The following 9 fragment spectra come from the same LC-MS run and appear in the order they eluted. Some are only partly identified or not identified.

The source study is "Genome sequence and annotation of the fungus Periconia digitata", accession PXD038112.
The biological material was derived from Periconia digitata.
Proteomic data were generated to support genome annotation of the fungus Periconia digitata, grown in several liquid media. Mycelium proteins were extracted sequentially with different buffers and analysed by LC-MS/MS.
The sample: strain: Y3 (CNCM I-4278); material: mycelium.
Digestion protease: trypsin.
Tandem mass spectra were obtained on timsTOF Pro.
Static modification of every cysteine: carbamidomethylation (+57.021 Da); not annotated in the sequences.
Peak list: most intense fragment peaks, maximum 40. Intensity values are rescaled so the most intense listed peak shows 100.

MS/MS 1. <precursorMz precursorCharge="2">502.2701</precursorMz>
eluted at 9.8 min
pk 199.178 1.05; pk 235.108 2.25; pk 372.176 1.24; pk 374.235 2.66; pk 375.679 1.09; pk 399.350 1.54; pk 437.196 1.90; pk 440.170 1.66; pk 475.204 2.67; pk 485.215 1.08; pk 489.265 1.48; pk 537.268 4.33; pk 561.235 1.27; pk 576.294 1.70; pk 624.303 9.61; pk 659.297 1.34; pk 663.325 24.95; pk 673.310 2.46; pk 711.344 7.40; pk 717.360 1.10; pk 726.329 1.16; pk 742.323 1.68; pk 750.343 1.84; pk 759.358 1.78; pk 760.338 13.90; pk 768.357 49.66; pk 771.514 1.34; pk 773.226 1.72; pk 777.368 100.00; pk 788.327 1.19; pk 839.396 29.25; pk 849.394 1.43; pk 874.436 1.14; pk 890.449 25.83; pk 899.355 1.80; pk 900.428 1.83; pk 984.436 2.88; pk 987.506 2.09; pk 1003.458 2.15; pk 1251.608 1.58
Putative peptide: IINSSDVQK
Posterior probability: 0.99
Other contenders: -
Modifications: none
Explained intensity: 55%
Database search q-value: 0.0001
Matched peaks:
777.368	y7
890.449	y8
663.325	y6
760.338	y7-17
374.235	y3
759.358	y7-18
576.294	y5
489.265	y4
199.178	a2

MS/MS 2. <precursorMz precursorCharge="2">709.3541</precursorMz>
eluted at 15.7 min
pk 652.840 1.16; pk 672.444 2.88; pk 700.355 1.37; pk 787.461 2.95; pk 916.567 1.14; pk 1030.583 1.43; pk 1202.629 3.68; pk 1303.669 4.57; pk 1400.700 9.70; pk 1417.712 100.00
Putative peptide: NTGDDKDTALLVR
Posterior probability: 0.90
Other contenders: -
Modifications: none
Explained intensity: 88%
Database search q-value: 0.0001
Matched peaks:
1417.712	precursor
1303.669	y12
1202.629	y11
787.461	y7
1030.583	y9
700.355	precursor-18(2+)

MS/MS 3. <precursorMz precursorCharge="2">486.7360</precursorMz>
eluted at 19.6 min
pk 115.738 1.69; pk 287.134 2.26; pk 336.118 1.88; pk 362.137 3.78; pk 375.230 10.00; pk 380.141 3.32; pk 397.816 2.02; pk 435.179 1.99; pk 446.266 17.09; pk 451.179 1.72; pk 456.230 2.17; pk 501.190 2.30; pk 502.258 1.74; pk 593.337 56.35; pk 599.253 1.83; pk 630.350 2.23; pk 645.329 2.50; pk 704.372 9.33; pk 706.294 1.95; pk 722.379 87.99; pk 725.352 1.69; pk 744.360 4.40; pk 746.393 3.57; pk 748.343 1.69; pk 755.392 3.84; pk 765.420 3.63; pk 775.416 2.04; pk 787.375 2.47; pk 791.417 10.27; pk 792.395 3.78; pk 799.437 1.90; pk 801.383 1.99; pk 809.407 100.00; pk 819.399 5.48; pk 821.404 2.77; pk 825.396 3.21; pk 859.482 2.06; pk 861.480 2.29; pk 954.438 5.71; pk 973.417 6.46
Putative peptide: YSEFASLR
Posterior probability: 0.99
Other contenders: -
Modifications: none
Explained intensity: 76%
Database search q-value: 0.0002
Matched peaks:
809.407	y7
722.379	y6
593.337	y5
446.266	y4
375.230	y3
704.372	y6-18
362.137	b3-18
792.395	y7-17
380.141	b3

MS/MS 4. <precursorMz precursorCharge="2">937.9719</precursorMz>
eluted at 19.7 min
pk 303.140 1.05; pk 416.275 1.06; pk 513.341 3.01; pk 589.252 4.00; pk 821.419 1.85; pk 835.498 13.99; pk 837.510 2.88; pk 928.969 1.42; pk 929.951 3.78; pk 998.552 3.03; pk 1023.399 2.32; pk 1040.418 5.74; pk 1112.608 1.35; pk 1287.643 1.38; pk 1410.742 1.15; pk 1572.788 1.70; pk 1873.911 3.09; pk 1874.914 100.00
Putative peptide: NTSSAQSSNYPGPAPVGIK
Posterior probability: 0.90
Other contenders: -
Modifications: none
Explained intensity: 90%
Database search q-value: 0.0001
Matched peaks:
1874.914	precursor
835.498	y9
1040.418	b10
589.252	b6
998.552	y10
513.341	y5
1023.399	b10-17
821.419	y17-18(2+)
1572.788	y16
1112.608	y11

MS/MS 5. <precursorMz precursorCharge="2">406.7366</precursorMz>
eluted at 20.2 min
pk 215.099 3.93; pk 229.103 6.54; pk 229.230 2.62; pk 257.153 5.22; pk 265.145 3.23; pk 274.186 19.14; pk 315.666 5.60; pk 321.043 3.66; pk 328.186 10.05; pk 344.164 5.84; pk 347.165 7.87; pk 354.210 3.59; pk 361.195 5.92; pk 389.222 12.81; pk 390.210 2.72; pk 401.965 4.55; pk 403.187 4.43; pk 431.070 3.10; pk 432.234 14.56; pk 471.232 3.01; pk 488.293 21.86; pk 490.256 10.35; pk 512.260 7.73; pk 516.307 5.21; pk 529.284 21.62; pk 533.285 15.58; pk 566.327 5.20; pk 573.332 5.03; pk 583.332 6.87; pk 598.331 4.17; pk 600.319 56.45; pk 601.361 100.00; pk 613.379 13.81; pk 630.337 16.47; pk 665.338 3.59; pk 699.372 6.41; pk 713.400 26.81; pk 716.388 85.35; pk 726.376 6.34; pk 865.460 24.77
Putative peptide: VLAPAWR
Posterior probability: 0.99
Other contenders: -
Modifications: none
Explained intensity: 24%
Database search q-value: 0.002
Matched peaks:
600.319	y5
713.400	y6
529.284	y4
432.234	y3
512.260	y4-17
361.195	y2
265.145	y4(2+)

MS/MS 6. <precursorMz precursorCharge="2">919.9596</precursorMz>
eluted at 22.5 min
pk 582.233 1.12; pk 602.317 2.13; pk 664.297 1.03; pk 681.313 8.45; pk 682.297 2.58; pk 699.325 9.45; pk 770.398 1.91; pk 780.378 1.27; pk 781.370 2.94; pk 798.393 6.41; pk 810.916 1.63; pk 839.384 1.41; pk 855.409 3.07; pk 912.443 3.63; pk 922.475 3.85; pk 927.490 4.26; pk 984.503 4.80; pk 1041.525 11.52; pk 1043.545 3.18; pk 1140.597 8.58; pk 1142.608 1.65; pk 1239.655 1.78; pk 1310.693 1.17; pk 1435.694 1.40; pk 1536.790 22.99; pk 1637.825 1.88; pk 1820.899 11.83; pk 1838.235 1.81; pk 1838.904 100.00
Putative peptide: SNTPEAVVGGPLDQQAQK
Posterior probability: 0.99
Other contenders: -
Modifications: none
Explained intensity: 88%
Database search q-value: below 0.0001
Matched peaks:
1838.904	precursor
1536.790	y15
1041.525	y10
699.325	b7
1140.597	y11
681.313	b7-18
798.393	b8
984.503	y9
927.490	y8
912.443	b10
855.409	b9
781.370	b8-17
682.297	b7-17
602.317	y5
770.398	a8
1637.825	y16
1239.655	y12
810.916	y16-17(2+)
780.378	b8-18
1310.693	y13

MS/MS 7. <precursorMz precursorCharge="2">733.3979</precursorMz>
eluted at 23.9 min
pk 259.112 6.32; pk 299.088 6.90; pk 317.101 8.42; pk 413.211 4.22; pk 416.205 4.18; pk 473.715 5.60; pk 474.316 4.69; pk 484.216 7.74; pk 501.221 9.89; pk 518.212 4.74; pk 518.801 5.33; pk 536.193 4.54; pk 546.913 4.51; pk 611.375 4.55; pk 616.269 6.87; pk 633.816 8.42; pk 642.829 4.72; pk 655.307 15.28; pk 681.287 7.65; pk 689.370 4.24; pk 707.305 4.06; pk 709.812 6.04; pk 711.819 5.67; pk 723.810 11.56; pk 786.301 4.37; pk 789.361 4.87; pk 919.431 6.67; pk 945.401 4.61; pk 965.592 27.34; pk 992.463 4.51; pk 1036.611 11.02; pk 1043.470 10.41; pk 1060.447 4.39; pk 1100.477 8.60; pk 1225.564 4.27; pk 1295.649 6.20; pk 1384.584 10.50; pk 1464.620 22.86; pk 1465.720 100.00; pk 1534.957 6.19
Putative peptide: DNSLAPTGVHTIIK
Posterior probability: 0.60
Other contenders: -
Matched peaks:
1036.611	y10
501.221	b5
317.101	b3
299.088	b3-18
518.801	y10(2+)
474.316	y4
611.375	y5
992.463	b10

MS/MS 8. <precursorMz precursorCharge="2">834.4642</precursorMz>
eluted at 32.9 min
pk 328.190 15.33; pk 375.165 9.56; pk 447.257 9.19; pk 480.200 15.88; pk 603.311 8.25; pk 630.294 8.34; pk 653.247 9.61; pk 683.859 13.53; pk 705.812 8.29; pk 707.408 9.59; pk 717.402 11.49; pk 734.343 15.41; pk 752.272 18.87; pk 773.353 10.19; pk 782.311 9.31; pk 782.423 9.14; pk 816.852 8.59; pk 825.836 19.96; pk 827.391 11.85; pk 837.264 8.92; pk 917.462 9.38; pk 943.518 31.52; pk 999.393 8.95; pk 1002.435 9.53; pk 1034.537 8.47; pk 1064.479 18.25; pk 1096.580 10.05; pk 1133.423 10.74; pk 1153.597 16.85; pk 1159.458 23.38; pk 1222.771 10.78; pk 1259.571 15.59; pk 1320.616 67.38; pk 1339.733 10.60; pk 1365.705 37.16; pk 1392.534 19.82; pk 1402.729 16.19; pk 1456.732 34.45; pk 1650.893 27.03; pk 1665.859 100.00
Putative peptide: IVDLNGIQIEPTTVR
Posterior probability: 0.60
Other contenders: -
Matched peaks:
943.518	y8
328.190	b3
1096.580	y10-17
707.408	b7-18

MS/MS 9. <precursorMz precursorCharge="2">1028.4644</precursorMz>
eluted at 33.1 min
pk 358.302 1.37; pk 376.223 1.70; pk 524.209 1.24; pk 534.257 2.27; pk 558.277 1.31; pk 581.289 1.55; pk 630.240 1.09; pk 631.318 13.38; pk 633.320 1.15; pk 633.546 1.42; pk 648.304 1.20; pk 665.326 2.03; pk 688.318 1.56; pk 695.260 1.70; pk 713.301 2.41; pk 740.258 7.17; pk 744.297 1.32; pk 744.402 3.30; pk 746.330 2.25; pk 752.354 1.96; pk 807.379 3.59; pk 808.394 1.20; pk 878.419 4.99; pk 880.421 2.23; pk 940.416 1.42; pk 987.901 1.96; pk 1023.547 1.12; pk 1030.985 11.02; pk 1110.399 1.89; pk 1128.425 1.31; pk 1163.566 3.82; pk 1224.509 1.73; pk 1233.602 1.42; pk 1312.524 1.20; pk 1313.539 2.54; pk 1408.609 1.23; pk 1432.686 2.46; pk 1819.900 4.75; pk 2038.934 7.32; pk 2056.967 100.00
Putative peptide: TGDYSTDATDTLALPNSWK
Posterior probability: 0.90
Other contenders: -
Modifications: none
Explained intensity: 10%
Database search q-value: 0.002
Matched peaks:
631.318	y5
744.402	y6
534.257	y4
1128.425	b11
524.209	b5